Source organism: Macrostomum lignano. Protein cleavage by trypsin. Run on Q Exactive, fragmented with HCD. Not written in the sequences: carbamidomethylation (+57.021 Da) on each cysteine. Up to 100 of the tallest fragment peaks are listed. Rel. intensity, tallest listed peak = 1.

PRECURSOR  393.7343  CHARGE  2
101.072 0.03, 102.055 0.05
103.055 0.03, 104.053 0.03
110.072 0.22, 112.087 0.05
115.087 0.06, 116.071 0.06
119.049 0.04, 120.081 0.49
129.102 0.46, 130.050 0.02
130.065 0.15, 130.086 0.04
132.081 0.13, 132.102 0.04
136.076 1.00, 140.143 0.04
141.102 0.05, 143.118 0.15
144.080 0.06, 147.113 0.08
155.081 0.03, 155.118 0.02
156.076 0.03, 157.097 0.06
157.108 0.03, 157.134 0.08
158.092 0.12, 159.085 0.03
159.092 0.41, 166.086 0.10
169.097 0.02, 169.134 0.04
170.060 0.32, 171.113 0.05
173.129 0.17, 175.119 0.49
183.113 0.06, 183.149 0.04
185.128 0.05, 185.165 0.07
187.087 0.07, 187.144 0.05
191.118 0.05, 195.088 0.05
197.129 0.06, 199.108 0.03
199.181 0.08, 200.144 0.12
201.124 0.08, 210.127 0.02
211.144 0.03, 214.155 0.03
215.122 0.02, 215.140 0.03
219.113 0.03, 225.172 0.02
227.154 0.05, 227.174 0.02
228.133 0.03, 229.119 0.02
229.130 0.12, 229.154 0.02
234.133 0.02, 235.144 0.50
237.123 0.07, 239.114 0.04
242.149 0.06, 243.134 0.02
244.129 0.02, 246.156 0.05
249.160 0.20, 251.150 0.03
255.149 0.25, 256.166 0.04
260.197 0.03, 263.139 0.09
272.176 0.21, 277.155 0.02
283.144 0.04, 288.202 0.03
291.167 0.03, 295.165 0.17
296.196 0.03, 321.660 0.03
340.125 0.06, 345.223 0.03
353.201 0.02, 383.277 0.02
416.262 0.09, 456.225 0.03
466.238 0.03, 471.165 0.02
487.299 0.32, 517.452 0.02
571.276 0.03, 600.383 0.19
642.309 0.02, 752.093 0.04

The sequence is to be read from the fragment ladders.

Taking the precursor at m/z 393.7343 with its charge of 2+, we get a neutral mass of 785.454 Da.

In the y series, reading runs from the C-terminus and begins at water plus a proton (19.018):
y1 175.119: +156.101 = R
y2 246.156: +71.037 = A
y3 345.223: +99.067 = V
y4 416.262: +71.039 = A
y5 487.299: +71.037 = A
y6 600.383: +113.084 = L/I
Step from the last y ion to MH+: 186.08 = W

The peptide WLAAVAR is the match, with a theoretical mass of 785.455 Da. These steps cannot tell L from I.

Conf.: 99%
Peak assignments: y1 (175.119); y2 (246.156); y3 (345.223); y4 (416.262); y5 (487.299); y6 (600.383); y1-H2O (157.108); y1-NH3 (158.092); y2-NH3 (229.130); b3-H2O (353.201); a2 (272.176); internal AAV (242.149); internal LAA (256.166); imm. R-NH3 (112.087); imm. W (159.092)